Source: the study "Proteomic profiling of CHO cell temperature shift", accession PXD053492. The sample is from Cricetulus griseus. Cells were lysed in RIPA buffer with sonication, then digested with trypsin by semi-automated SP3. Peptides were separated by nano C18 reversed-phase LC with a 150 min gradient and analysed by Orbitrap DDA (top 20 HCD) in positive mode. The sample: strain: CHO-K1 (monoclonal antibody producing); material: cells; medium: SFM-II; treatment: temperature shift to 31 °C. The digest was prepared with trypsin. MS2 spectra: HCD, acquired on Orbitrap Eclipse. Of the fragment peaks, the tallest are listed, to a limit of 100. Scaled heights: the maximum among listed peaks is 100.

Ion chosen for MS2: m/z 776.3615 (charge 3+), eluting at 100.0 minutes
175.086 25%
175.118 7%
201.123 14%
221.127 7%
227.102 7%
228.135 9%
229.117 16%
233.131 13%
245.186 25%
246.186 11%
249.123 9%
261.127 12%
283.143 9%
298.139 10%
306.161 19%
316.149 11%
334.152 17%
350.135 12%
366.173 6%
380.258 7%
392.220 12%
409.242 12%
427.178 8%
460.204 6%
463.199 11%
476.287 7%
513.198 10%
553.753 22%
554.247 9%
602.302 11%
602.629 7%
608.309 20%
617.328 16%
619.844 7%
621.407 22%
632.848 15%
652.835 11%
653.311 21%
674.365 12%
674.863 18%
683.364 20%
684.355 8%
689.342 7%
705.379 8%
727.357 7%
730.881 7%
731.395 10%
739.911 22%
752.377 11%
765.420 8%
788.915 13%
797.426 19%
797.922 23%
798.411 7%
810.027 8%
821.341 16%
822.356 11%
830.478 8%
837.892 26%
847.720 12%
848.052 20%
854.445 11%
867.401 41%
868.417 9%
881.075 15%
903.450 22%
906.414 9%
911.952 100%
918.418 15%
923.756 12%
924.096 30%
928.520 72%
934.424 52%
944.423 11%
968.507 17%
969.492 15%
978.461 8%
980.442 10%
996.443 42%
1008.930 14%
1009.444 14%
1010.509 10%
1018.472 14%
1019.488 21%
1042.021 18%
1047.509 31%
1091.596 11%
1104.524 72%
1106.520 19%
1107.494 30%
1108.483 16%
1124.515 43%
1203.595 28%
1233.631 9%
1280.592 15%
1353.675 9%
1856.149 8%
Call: ADYDREALLGVQEDVDEYVK
Confidence: 90%
Modified residues: none; Elemental formula: C101H155N25O38; Monoisotopic mass: 2326.0965 Da; Precursor mass error: -14.5 ppm; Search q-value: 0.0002; Precursor neutral mass: 2326.063 Da; Residues whose order the peaks leave open: A1-Y3, D4-A7, D16-E17, V19-K20
Fragment ions: 246.186 = y2; 350.135 = b3; 392.220 = y3-NH3; 409.242 = y3; 553.753 = y9-H2O 2+; 554.247 = y9-NH3 2+; 602.302 = b11 2+; 653.311 = y5; 752.377 = y6; 821.341 = b7; 837.892 = b15 2+; 867.401 = y7; 934.424 = b8; 996.443 = y8; 1047.509 = b9; 1104.524 = b10; 1107.494 = y9-NH3; 1124.515 = y9; 1203.595 = b11; 1280.592 = y11